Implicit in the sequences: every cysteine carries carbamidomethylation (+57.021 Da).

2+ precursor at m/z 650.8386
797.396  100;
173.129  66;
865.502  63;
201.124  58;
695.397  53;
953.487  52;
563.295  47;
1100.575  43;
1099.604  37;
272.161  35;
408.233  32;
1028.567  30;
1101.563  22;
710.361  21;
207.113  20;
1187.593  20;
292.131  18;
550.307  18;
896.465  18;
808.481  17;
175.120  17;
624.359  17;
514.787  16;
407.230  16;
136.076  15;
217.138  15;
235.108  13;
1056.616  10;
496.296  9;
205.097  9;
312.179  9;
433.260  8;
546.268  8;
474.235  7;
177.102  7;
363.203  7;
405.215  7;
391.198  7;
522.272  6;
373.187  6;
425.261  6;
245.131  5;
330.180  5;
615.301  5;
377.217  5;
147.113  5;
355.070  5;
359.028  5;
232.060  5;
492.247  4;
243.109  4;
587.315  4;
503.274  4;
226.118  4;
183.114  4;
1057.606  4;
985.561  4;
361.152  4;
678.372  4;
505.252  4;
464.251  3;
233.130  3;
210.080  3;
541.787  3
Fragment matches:
175.12: y1+ +R
563.30: y4+ +PQY
710.36: y5+ +F
797.40: y6+ +S
896.47: y7+ +V
953.49: y8+ +G
1187.59: y10+ +SF
201.12: b2+ +IS
405.22: b4+ +FG
546.27: y4-NH3+
183.11: b2-H2O+
330.18: b3-H2O+
173.13: a2+
377.22: a4+
177.10: int(FG-CO)
205.10: int(FG)
207.11: int(SF-CO)
226.12: int(PQ)
235.11: int(SF)
245.13: int(FP)
292.13: int(QY)
373.19: int(FPQ)
391.20: int(SFGV)
136.08: immonium Y
Call: ISFGVSFPQYR - confident, 99%
PTMs: none
Chemical formula: C62H89N15O16
Theoretical neutral mass: 1299.6612 Da
Matched intensity: 49%
Bonds covered: 8 of 10
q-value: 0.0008
Precursor neutral mass: 1299.663 Da

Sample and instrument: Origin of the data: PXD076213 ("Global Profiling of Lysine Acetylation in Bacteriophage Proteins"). Protein digestion was performed with trypsin. The fragmentation method was HCD, and the measurements were made on Q Exactive HF.